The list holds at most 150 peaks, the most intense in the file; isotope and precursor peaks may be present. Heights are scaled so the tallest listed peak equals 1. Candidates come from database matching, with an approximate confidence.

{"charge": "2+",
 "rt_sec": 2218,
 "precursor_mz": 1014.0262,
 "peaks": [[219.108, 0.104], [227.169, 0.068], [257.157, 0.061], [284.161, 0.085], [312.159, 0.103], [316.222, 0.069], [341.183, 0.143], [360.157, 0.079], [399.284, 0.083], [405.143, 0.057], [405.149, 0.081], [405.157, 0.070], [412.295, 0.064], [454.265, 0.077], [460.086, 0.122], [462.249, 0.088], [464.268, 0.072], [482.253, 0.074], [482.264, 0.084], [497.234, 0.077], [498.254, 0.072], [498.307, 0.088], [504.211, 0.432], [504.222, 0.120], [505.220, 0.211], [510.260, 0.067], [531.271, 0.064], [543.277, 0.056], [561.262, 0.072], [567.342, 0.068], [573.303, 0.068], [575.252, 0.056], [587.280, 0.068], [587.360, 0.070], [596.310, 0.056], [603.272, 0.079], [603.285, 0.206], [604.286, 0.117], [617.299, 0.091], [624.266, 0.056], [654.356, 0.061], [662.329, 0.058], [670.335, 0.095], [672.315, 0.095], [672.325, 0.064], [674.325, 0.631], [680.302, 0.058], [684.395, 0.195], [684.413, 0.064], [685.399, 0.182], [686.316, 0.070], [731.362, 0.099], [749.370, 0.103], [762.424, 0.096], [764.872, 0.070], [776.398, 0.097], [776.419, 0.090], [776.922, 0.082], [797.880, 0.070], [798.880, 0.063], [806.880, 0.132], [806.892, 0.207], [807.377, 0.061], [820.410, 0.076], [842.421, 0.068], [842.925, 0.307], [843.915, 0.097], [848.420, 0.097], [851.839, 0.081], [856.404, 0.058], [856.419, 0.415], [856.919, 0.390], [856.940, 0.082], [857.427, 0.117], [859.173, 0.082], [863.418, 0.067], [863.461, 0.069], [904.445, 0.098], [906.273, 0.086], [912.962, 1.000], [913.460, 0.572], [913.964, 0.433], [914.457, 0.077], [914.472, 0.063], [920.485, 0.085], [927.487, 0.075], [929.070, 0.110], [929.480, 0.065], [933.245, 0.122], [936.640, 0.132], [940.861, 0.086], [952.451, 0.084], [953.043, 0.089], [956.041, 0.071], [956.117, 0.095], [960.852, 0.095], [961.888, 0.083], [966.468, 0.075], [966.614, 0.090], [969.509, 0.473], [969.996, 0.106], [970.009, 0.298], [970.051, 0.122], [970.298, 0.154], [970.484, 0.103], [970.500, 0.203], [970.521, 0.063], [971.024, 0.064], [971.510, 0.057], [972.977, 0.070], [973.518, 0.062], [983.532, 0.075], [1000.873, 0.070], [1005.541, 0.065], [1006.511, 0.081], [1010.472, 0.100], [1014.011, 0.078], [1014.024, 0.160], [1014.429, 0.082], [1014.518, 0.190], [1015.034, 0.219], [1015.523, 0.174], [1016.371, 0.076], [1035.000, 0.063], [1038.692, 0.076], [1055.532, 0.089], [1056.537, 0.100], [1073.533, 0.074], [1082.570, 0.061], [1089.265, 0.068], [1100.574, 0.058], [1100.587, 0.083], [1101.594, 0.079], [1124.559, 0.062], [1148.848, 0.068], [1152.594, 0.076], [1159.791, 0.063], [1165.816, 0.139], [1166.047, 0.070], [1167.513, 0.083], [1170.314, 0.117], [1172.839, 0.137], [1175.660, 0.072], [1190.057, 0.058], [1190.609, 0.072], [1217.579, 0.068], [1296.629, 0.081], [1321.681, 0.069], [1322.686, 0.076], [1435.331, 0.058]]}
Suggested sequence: GSEMVVAGKLQDQGPDVLLA, 99%
Modifications: none; Calculated monoisotopic mass: 2026.0405 Da; Precursor mass error: -1.3 ppm; Explained intensity: 41%; Bond coverage: 12 of 19; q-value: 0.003; Observed mass: 2026.038 Da; Order not fixed by the main ion series: G1-M4, G8-L10, D12-Q13, G14-P15
Matched peaks: 316.222 is y3, 684.395 is y7, 927.487 is y9, 1055.532 is y10, 762.424 is y15 2+, 405.149 is b4, 504.211 is b5, 603.285 is b6, 674.325 is b7, 1100.587 is b11, 672.325 is b13 2+, 749.370 is b15 2+, 806.880 is b16 2+, 856.419 is b17 2+, 912.962 is b18 2+, 969.509 is b19 2+, 842.421 is b9-NH3, 1082.570 is b11-H2O, 797.880 is b16-H2O 2+, 904.445 is b18-NH3 2+, 1014.024 is precursor 2+, 360.157 is int EMV, 604.286 is b6 13C, 807.377 is b16 2+ 13C, 856.919 is b17 2+ 13C, 857.427 is b17 2+ 13C2, 913.460 is b18 2+ 13C, 913.964 is b18 2+ 13C2, 914.472 is b18 2+ 13C3, 970.009 is b19 2+ 13C, 1014.518 is precursor 2+ 13C, 1056.537 is y10 13C, 1101.594 is b11 13C

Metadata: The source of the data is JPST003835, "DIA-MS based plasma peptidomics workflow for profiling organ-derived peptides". The sample originates from Mus musculus. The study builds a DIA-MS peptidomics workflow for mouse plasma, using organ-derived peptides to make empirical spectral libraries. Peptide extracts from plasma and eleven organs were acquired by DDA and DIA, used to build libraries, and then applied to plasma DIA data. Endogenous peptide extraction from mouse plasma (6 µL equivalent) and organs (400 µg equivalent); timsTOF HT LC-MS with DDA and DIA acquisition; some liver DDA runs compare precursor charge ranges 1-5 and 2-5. Sample details: material: plasma; extract: endogenous peptide extract. No protease digestion was performed before the peptides were measured. The mass spectrometer used for acquisition was timsTOF HT.